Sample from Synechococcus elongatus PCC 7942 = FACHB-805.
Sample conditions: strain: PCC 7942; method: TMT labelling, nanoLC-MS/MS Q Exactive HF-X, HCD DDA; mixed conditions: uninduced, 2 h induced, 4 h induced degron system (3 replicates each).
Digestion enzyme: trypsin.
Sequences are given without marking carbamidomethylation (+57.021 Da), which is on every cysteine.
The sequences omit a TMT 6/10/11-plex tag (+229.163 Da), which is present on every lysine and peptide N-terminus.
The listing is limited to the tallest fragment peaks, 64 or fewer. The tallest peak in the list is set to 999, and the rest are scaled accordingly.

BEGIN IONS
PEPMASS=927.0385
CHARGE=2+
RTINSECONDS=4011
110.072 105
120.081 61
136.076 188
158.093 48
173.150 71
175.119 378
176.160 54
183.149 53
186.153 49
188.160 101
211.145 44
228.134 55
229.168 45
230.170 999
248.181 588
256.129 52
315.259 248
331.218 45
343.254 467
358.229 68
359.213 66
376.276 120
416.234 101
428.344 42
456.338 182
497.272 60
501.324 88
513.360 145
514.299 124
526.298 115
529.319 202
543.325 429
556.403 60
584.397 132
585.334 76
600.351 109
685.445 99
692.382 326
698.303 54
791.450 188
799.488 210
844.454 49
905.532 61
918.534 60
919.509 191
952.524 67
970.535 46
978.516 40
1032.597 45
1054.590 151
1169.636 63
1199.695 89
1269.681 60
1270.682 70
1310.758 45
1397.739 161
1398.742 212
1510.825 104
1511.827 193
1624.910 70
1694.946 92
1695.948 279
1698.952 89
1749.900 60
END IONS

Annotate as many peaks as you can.
y1 +R	175.119
y5	543.325
y8 +TAE	844.454
y10 +PL	1054.590
y12 +TN	1269.681
y14 +GA	1397.739
y15 +I	1510.825
b1 +L	343.254
b2 +I	456.338
b3 +G	513.360
b4 +A	584.397
b5 +T	685.445
b6 +N	799.488
b11	1310.758
y1-17	158.093
y5-17	526.298
a1	315.259
a2	428.344
a4	556.403
precursor-17^2+	918.534
int(PGT)	256.129
tag ion	230.170
y12 isotope	1270.682
y14 isotope	1398.742

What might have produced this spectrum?
LIGATNPLTAEPGTIR
Confidence: 99%
Lower-ranked matches: none in contention

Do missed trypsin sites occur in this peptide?
None.